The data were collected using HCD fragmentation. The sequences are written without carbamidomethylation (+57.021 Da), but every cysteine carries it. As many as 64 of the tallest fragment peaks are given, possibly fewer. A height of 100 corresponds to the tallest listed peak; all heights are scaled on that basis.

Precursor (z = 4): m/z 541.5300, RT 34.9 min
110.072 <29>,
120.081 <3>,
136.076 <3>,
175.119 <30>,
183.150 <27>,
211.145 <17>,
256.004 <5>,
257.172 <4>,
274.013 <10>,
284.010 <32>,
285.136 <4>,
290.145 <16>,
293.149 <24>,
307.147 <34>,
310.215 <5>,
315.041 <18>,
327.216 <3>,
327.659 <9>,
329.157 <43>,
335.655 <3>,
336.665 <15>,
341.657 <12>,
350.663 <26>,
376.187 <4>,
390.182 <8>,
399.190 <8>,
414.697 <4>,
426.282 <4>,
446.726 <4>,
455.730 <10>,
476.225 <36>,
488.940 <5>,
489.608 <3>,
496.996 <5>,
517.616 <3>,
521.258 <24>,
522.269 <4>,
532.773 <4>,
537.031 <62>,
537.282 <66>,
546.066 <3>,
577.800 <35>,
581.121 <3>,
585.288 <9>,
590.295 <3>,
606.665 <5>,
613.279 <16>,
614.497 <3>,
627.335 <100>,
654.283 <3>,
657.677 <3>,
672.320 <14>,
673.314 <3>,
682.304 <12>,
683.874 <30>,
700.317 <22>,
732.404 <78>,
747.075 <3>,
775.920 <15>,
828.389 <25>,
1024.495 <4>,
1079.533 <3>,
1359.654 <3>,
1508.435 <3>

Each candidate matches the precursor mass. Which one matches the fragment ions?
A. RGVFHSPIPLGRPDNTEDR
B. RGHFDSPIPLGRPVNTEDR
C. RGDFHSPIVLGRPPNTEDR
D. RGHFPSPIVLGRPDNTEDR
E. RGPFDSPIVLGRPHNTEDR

C (RGDFHSPIVLGRPPNTEDR). Counting the matched b and y ions gives 2 for A, 14 for B, 18 for C, 2 for D and 3 for E.

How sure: 99%
Peak identities:
* 175.119 = y(1)
* 290.145 = y(2)
* 828.389 = y(7)
* 414.697 = y(7)++
* 521.258 = y(9)++
* 577.800 = y(10)++
* 627.335 = y(11)++
* 683.874 = y(12)++
* 732.404 = y(13)++
* 775.920 = y(14)++
* 517.616 = y(14)+++
* 329.157 = b(3)
* 476.225 = b(4)
* 307.147 = b(5)++
* 700.317 = b(6)
* 350.663 = b(6)++
* 399.190 = b(7)++
* 455.730 = b(8)++
* 682.304 = b(6)-H2O
* 341.657 = b(6)-H2O++
* 390.182 = b(7)-H2O++
* 446.726 = b(8)-H2O++
* 672.320 = a(6)
* 537.031 = precursor-H2O++++
* 537.282 = precursor-NH3++++
* 183.150 = PI-CO internal
* 211.145 = PI internal
* 285.136 = FH internal
* 310.215 = PIV internal
* 327.216 = LGR internal
* 426.282 = VLGR internal
* 110.072 = imm. H
* 120.081 = imm. F